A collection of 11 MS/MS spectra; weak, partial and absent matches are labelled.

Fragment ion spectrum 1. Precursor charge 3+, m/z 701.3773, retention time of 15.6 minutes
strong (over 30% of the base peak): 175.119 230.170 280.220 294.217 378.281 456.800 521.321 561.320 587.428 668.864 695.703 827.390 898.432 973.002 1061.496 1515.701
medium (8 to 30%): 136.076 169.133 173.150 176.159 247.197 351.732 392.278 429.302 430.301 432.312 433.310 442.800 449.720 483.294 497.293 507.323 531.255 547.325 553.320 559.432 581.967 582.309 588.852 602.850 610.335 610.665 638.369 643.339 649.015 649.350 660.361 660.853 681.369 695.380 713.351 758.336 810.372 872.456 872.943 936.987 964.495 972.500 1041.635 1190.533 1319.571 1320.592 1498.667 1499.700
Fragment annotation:
175.119	y1+
553.320	y4+
713.351	y5+
827.390	y6+
898.432	y7+
449.720	y7++
1061.496	y8+
531.255	y8++
1190.533	y9+
1319.571	y10+
1515.701	y12+
587.428	b1+
294.217	b1++
392.278	b3++
456.800	b4++
1041.635	b5+
521.321	b5++
602.850	b6++
638.369	b7++
872.456	b10++
810.372	y6-NH3+
1498.667	y12-NH3+
559.432	a1+
695.703	parent-NH3+++
136.076	imm Y
230.170	intact tag
Best hit: [+229.1629]-K[+229.1629]PVEEYANC[+57.0215]H[+57.0215]LAR
Probability: 0.90
Calculated monoisotopic mass: 2101.1144 Da
Share of listed intensity explained: 51%
Measured neutral mass: 2101.110 Da
Residues whose order the peaks leave open: P2-V3, L11-A12

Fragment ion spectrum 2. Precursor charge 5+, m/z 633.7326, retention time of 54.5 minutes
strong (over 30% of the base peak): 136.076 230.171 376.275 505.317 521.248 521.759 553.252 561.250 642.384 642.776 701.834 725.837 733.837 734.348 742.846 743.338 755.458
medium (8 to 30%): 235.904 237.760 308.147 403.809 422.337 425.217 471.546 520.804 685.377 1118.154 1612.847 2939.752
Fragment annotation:
376.275	y1+
505.317	y2+
642.384	y3+
755.458	y4+
685.377	y9++
561.250	b7++
642.776	b8++
742.846	b10++
733.837	b10-H2O++
136.076	imm Y
230.171	intact tag
Best hit: [+229.1629]-RM[+15.9949]P[+15.9949]C[+57.0215]AEDYLSVVLNQLC[+57.0215]VLHEK[+229.1629]
Probability: 0.35
Measured neutral mass: 3163.627 Da

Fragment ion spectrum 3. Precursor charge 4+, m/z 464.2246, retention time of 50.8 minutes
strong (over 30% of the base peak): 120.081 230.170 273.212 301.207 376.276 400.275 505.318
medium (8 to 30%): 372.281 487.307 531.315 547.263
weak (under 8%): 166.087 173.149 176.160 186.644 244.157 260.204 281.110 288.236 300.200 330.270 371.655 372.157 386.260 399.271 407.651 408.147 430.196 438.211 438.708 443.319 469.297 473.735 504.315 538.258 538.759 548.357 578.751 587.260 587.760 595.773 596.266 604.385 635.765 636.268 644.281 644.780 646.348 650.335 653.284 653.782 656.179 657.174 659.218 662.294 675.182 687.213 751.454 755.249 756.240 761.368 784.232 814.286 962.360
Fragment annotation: no assignments
Best hit: unassigned
Measured neutral mass: 1852.869 Da

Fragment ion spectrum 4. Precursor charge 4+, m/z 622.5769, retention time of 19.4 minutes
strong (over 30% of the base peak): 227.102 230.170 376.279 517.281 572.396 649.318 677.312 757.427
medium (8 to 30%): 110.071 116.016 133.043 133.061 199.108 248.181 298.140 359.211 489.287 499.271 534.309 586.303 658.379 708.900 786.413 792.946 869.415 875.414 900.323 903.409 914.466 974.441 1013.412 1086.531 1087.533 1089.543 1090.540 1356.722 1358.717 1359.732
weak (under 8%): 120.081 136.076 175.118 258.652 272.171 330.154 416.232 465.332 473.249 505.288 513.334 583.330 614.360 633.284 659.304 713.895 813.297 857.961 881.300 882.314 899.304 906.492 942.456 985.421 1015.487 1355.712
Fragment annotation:
376.279	y1+
572.396	y3+
465.332	y4++
658.379	y7++
708.900	y8++
757.427	y9++
505.288	y9+++
792.946	y10++
359.211	b1+
416.232	b2+
517.281	b3+
677.312	b4+
903.409	b6+
974.441	b7+
499.271	b3-H2O+
659.304	b4-H2O+
489.287	a3+
649.318	a4+
875.414	a6+
199.108	PT internal
227.102	PE internal
298.140	PEA internal
942.456	PTDE[-18.0106]C[+57.0215]K[+229.1629] internal
133.043	imm C(cam)
230.170	intact tag
Best hit: [+229.1629]-EGTC[+57.0215]PEAPTDE[-18.0106]C[+57.0215]K[+229.1629]PVK[+229.1629]
Probability: 0.40
Competing matches: [+229.1629]-EGTC[+57.0215]PEAPTD[-18.0106]EC[+57.0215]K[+229.1629]PVK[+229.1629] (0.40); [+229.1629]-EGTC[+57.0215]PEAPT[-18.0106]DEC[+57.0215]K[+229.1629]PVK[+229.1629] (0.05)
The fragments leave the site open.
Measured neutral mass: 2486.278 Da

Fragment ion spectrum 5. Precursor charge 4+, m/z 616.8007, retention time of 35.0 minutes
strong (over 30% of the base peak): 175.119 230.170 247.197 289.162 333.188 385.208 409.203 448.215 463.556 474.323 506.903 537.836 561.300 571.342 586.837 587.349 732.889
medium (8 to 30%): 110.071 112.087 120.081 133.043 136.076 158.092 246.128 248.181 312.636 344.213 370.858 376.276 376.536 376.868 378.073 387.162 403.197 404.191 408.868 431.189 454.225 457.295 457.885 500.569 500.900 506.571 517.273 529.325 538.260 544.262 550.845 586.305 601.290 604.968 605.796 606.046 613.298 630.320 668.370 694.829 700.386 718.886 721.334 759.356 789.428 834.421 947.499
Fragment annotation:
175.119	y1+
333.188	y3+
448.215	y4+
561.300	y5+
721.334	y6+
834.421	y7+
947.499	y8+
344.213	b1+
457.295	b2+
571.342	b3+
700.386	b4+
529.325	b5++
613.298	b6++
694.829	b7++
759.356	b8++
158.092	y1-NH3+
431.189	y4-NH3+
409.203	y7-NH3++
112.087	imm R-NH3
133.043	imm C(cam)
136.076	imm Y
230.170	intact tag
Best hit: [+229.1629]-NLNEK[+229.1629]DYELLC[+57.0215]LDGTR and an iron(III) ion in place of three protons (+52.911 Da), position not fixed by the fragments
Probability: 0.90
Measured neutral mass: 2463.174 Da

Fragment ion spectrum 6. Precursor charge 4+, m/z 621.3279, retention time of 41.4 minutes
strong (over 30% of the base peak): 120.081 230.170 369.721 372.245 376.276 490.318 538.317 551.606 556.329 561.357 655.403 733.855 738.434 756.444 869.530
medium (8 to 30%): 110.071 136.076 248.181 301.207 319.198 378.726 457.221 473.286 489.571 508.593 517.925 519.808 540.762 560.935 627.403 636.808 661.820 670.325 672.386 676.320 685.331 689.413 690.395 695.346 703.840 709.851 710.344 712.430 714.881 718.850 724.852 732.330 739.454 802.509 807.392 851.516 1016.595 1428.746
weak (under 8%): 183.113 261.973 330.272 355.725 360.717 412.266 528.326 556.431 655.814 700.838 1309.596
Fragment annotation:
376.276	y1+
490.318	y2+
561.357	y3+
689.413	y4+
802.509	y5+
636.808	y9++
685.331	y10++
733.855	y11++
807.392	y12++
301.207	b1+
372.245	b2+
556.329	b4+
655.403	b5+
756.444	b6+
869.530	b7+
1016.595	b8+
473.286	y2-NH3+
672.386	y4-NH3+
540.762	y7-H2O++
676.320	y10-H2O++
724.852	y11-H2O++
538.317	b4-H2O+
738.434	b6-H2O+
851.516	b7-H2O+
627.403	a5+
120.081	imm F
230.170	intact tag
Best hit: [+229.1629]-AAPSVTLFPPSSEELQANK[+229.1629] and a calcium ion in place of two protons (+37.947 Da), position not fixed by the fragments
Probability: 0.90
Measured neutral mass: 2481.282 Da

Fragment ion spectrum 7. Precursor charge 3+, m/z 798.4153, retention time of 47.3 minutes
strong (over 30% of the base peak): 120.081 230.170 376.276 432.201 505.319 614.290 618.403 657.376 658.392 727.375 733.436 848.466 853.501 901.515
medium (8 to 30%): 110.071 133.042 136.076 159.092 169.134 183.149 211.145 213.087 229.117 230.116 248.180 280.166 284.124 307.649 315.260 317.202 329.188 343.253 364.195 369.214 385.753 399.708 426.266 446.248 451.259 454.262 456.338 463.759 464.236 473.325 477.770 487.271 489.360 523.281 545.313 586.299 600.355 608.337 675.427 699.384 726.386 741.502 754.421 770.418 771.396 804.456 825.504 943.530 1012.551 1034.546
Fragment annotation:
376.276	y1+
505.319	y2+
618.403	y3+
733.436	y4+
848.466	y5+
1034.546	y6+
487.271	b2+
600.355	b3+
657.376	b4+
754.421	b5+
853.501	b6+
825.504	a6+
120.081	imm F
159.092	imm W
230.170	intact tag
Best hit: [+229.1629]-EQLGPVTQ[+0.9840]EFWDN[+0.9840]LEK[+229.1629]
Probability: 0.75
Competing matches: [+229.1629]-EQLGPVTQEFWDN[+0.9840]LEK[+229.1629] with an M+1 precursor (0.20)
A deamidated peptide is hard to tell from a heavier isotope of the unmodified one.
Measured neutral mass: 2392.224 Da

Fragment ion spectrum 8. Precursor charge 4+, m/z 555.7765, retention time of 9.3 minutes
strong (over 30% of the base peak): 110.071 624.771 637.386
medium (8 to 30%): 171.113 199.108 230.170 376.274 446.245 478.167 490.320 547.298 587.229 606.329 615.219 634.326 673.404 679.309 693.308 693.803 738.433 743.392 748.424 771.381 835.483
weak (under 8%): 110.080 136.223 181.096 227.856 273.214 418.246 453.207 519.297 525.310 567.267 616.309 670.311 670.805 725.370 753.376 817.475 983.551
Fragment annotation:
376.274	y1+
490.320	y2+
637.386	y3+
738.433	y4+
835.483	y5+
418.246	y5++
725.370	y10++
446.245	b2+
547.298	b3+
634.326	b4+
771.381	b5+
567.267	b8++
624.771	b9++
693.308	b10++
817.475	y5-H2O+
616.309	b4-H2O+
753.376	b5-H2O+
519.297	a3+
606.329	a4+
743.392	a5+
171.113	PT-CO internal
181.096	PT-H2O internal
199.108	PT internal
478.167	HD[-18.0106]QD internal
110.071	imm H
230.170	intact tag
Best hit: [+229.1629]-TDTSHHD[-18.0106]QDHPTFNK[+229.1629]
Probability: 0.60
Competing matches: [+229.1629]-TDTSHHDQD[-18.0106]HPTFNK[+229.1629] (0.25)
The fragments leave the site open.
Measured neutral mass: 2219.077 Da

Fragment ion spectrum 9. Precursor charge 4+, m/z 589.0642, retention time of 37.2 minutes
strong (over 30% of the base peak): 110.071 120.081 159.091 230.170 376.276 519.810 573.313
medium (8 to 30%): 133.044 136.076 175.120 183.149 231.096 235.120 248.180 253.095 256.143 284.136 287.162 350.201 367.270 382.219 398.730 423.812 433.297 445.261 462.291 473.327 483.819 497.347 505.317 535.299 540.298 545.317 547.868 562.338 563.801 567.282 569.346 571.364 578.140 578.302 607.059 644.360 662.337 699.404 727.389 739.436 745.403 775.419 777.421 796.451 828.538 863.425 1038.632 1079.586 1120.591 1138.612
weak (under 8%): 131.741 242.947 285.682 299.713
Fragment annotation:
376.276	y1+
505.317	y2+
699.404	y3+
350.201	y3++
796.451	y4+
398.730	y4++
1079.586	y6+
540.298	y6++
445.261	b3+
573.313	b4+
644.360	b5+
745.403	b6+
727.389	b6-H2O+
110.071	imm H
159.091	imm W
230.170	intact tag
Best hit: [+229.1629]-SGAQATWTELPWPH[+57.0215]EK[+229.1629]
Probability: 0.50
Competing matches: [+229.1629]-SGAQATWTELPWPHE[+57.0215]K[+229.1629] (0.20)
The fragments leave the site open.
Measured neutral mass: 2352.228 Da

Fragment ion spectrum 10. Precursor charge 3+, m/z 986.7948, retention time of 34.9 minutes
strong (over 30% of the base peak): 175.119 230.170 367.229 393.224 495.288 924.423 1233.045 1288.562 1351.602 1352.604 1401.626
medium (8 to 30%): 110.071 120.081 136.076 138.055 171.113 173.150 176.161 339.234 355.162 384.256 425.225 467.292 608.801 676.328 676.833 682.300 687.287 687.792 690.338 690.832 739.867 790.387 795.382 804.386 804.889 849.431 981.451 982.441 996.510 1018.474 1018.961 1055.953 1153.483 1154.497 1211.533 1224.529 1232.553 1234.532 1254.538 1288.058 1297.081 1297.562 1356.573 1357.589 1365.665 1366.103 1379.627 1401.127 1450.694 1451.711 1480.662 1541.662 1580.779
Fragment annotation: no assignments
Best hit: no peptide assigned
Measured neutral mass: 2957.363 Da

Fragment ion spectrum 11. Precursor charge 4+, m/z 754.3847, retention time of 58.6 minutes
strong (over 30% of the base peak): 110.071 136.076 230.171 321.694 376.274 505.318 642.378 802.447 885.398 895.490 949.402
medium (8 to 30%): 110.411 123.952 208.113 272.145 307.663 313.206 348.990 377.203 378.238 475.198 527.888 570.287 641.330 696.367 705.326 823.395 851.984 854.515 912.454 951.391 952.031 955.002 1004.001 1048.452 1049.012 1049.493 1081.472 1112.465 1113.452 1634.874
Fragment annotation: no assignments
Best hit: no confident match
Measured neutral mass: 3013.510 Da

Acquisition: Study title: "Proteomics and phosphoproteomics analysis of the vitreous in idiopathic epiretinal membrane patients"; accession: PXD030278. The origin of the sample is Homo sapiens. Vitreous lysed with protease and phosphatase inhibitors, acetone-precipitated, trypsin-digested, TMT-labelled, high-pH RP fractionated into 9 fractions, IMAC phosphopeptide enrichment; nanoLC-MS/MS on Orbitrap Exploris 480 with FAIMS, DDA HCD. Sample conditions: material: vitreous humor. Proteins were proteolysed with trypsin. Fragment spectra were generated by HCD and measured on Orbitrap Exploris 480.